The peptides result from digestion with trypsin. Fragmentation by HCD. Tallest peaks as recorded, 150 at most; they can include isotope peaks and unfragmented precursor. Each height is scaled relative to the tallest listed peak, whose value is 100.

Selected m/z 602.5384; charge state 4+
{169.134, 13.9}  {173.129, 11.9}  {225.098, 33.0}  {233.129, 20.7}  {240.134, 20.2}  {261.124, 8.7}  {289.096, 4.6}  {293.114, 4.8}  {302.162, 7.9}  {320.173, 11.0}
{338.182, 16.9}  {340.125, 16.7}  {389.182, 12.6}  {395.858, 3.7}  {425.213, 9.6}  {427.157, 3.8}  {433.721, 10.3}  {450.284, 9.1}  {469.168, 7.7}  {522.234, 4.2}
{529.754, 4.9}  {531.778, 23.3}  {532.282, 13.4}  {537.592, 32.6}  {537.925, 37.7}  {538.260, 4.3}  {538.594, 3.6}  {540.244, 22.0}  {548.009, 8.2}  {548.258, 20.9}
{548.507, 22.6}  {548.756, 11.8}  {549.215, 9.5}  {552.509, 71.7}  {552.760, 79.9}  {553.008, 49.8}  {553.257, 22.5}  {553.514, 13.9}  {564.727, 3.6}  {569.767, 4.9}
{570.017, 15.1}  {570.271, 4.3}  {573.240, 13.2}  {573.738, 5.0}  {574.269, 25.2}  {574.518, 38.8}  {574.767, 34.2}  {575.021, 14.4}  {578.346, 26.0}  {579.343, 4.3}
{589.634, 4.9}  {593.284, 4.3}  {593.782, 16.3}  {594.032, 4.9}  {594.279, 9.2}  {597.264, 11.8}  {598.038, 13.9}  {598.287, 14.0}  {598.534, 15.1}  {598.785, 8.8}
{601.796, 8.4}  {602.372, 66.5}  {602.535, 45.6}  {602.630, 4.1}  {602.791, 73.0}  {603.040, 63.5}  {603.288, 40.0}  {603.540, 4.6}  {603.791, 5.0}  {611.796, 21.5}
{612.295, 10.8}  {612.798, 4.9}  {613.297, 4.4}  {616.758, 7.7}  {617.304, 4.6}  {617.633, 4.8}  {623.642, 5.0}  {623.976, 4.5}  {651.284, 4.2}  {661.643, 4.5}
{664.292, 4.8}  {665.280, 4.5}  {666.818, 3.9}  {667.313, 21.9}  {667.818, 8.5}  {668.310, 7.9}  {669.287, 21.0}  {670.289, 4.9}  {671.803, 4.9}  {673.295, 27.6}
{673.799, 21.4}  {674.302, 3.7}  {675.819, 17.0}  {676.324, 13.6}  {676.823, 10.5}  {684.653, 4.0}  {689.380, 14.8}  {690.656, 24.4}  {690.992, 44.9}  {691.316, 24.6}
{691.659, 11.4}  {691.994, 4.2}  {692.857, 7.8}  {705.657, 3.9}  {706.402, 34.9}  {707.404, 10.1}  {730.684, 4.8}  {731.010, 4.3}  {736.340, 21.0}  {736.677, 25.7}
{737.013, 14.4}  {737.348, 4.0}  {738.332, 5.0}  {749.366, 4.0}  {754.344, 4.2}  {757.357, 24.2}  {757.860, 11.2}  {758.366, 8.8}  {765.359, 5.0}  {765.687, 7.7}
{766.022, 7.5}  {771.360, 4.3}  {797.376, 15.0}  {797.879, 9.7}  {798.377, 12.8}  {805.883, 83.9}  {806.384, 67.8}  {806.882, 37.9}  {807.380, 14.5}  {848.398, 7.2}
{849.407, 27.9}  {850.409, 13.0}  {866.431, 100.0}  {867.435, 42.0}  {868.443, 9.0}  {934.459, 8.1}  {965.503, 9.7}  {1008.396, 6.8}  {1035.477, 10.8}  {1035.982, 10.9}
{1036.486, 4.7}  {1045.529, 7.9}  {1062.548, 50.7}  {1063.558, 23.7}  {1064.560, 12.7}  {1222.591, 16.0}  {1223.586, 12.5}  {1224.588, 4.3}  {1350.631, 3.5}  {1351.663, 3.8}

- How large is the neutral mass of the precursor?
  M = (m/z − 1.00728) × 4 = 2406.124 Da.

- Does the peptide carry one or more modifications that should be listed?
  Yes. Modification(s): carbamidomethylation on C11 and carbamidomethylation on C14.

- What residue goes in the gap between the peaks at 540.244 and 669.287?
  That is a gap of 129.043, so it matches glutamate (E) (residue mass 129.043).

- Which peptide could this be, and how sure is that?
  LSHSDEKPYQC[+57.0215]PVC[+57.0215]QQRFK
Match probability: 99%
Competing matches: none close

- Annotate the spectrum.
  m/z 173.129: a2
m/z 225.098: int. SH
m/z 233.129: int. PY-CO
m/z 261.124: int. PY
m/z 289.096: int. QC[+57.0215]
m/z 320.173: b3-H2O
m/z 338.182: b3
m/z 340.125: int. HSD
m/z 389.182: int. PYQ
m/z 395.858: b10(3+)
m/z 425.213: b4
m/z 427.157: int. SHSD
m/z 433.721: y6(2+)
m/z 450.284: y3
m/z 469.168: int. HSDE
m/z 522.234: b5-H2O
m/z 531.778: y8(2+)
m/z 532.282: y8(2+) 13C
m/z 537.592: y12(3+)
m/z 537.925: y12(3+) 13C
m/z 538.260: y12(3+) 13C2
m/z 538.594: y12(3+) 13C3
m/z 540.244: b5
m/z 549.215: int. PYQC[+57.0215]
m/z 552.509: y17(4+)
m/z 552.760: y17(4+) 13C
m/z 553.008: y17(4+) 13C2
m/z 553.257: y17(4+) 13C3
m/z 574.269: y18(4+)
m/z 574.518: y18(4+) 13C
m/z 574.767: y18(4+) 13C2
m/z 575.021: y18(4+) 13C3
m/z 578.346: y4
m/z 593.284: b10(2+)
m/z 598.038: parent-H2O(4+)
m/z 598.287: parent-NH3(4+)
m/z 598.534: parent-NH3(4+) 13C
m/z 598.785: parent-NH3(4+) 13C2
m/z 602.535: parent(4+)
m/z 602.791: parent(4+) 13C
m/z 603.040: parent(4+) 13C2
m/z 603.288: parent(4+) 13C3
m/z 611.796: y9(2+)
m/z 612.295: y9(2+) 13C
m/z 612.798: y9(2+) 13C2
m/z 613.297: y9(2+) 13C3
m/z 651.284: b6-H2O
m/z 661.643: y15(3+)
m/z 664.292: b11-H2O(2+)
m/z 667.313: y10-NH3(2+)
m/z 667.818: y10-NH3(2+) 13C
m/z 669.287: b6
m/z 670.289: b6 13C
m/z 673.295: b11(2+)
m/z 673.799: b11(2+) 13C
m/z 674.302: b11(2+) 13C2
m/z 675.819: y10(2+)
m/z 676.324: y10(2+) 13C
m/z 676.823: y10(2+) 13C2
m/z 689.380: y5-NH3
m/z 690.656: y16(3+)
m/z 690.992: y16(3+) 13C
m/z 706.402: y5
m/z 707.404: y5 13C
m/z 736.340: y17(3+)
m/z 736.677: y17(3+) 13C
m/z 737.013: y17(3+) 13C2
m/z 737.348: y17(3+) 13C3
m/z 754.344: b18(3+)
m/z 757.357: y11(2+)
m/z 757.860: y11(2+) 13C
m/z 758.366: y11(2+) 13C2
m/z 765.359: y18(3+)
m/z 765.687: y18(3+) 13C
m/z 766.022: y18(3+) 13C2
m/z 771.360: b13(2+)
m/z 797.376: b7
m/z 798.377: b7 13C
m/z 805.883: y12(2+)
m/z 806.384: y12(2+) 13C
m/z 806.882: y12(2+) 13C2
m/z 807.380: y12(2+) 13C3
m/z 849.407: y6-NH3
m/z 850.409: y6-NH3 13C
m/z 866.431: y6
m/z 867.435: y6 13C
m/z 868.443: y6 13C2
m/z 934.459: y14(2+)
m/z 965.503: y7
m/z 1035.477: y16(2+)
m/z 1035.982: y16(2+) 13C
m/z 1036.486: y16(2+) 13C2
m/z 1045.529: y8-NH3
m/z 1062.548: y8
m/z 1063.558: y8 13C
m/z 1064.560: y8 13C2
m/z 1222.591: y9
m/z 1223.586: y9 13C
m/z 1224.588: y9 13C2
m/z 1350.631: y10